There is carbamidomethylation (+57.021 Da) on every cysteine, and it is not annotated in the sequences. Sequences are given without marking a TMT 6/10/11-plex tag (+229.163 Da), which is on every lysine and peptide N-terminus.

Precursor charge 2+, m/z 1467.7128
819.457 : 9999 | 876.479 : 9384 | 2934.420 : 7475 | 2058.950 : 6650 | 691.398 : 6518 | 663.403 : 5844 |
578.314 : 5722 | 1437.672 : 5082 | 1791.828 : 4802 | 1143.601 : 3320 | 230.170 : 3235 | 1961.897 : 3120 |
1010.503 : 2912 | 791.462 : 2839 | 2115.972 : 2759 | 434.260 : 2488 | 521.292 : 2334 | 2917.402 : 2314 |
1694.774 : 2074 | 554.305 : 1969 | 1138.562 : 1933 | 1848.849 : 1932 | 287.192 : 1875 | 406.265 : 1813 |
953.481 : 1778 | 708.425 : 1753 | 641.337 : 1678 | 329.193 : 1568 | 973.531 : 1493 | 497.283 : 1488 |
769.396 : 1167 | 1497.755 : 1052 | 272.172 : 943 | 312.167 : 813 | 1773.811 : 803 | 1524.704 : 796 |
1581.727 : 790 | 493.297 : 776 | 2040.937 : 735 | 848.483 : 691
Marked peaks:
- y2, 272.172
- y3, 329.193
- y5, 497.283
- y6, 554.305
- y7, 641.337
- y9, 769.396
- y11, 953.481
- y12, 1010.503
- y13, 1138.562
- y16, 1437.672
- y17, 1524.704
- y18, 1581.727
- y19, 1694.774
- y20, 1791.828
- y21, 1848.849
- y22, 1961.897
- y23, 2058.950
- y24, 2115.972
- b1, 287.192
- b2, 434.260
- b3, 521.292
- b4, 578.314
- b5, 691.398
- b6, 819.457
- b7, 876.479
- b8, 973.531
- b10, 1143.601
- b14, 1497.755
- y3-NH3, 312.167
- y20-H2O, 1773.811
- y23-H2O, 2040.937
- a2, 406.265
- a3, 493.297
- a5, 663.403
- a6, 791.462
- a7, 848.483
- p, 2934.420
- tag ion, 230.170
Ranked matches:
1) GFSGLQGPP[+15.9949]GPP[+15.9949]GSP[+15.9949]GEQGPSGASGPAGPR (confidence 75%)
2) something else (confidence 25%)
Observed mass: 2933.411 Da

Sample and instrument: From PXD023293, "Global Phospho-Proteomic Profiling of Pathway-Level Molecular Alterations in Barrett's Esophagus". The specimen is from Homo sapiens. Sample details: material: esophageal biopsy; multiplexed: Barrett's esophagus, paired adjacent normal and non-Barrett's control biopsies. Digestion protease: trypsin. The spectra were recorded on Q Exactive HF-X. Charge deconvolution was applied to those fragments whose charge was readable.